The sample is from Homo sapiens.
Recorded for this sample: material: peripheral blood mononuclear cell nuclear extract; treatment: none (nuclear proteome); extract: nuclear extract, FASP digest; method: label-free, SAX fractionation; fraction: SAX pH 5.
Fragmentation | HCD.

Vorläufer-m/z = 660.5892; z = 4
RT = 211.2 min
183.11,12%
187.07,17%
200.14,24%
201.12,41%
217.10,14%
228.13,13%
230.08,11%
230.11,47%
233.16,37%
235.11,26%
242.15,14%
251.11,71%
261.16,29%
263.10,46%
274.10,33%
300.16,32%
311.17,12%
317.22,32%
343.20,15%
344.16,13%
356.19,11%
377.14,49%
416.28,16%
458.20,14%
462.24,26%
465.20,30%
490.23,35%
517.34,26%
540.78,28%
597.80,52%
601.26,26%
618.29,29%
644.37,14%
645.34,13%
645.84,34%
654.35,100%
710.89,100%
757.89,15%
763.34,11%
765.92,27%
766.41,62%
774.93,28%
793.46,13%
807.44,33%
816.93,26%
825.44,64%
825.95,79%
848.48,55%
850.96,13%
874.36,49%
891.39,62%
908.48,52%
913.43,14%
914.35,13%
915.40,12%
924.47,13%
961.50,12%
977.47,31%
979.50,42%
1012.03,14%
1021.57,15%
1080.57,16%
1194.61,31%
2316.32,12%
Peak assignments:
y3 +GLK	317.22
y4 +V	416.28
y5 +T	517.34
y8 +GHH	848.48
y9 +M	979.50
y10 +T	1080.57
y10++	540.78
y11 +N	1194.61
y11++	597.80
y12++ +L	654.35
y13++ +L	710.89
y14++ +Q	774.93
y15++ +T	825.44
b2 +FD	263.10
b3 +N	377.14
b4 +L	490.23
b5 +Q	618.29
b8 +SGE	891.39
y9-H2O	961.50
y12-H2O++	645.34
y12-NH3++	645.84
y14-H2O++	765.92
y14-NH3++	766.41
y15-NH3++	816.93
b5-NH3	601.26
b8-NH3	874.36
a2	235.11
a4	462.24
int VT-H2O	183.11
int GE	187.07
int NL-CO	200.14
int VT	201.12
int NL	228.13
int DN	230.08
int TQ	230.11
int LQ	242.15
int SGE	274.10
int TQL	343.20
int NLQ	356.19
y15++ M+1	825.95
Possible identities:
#1 FDNLQSGEVTQLLNTMGHHTVGLK 99%
Elemental formula: C114H183N33O37S
Theoretical neutral mass: 2638.3173 Da
Bond coverage: 16 of 23
Organism: Homo sapiens
Neutral mass: 2638.328 Da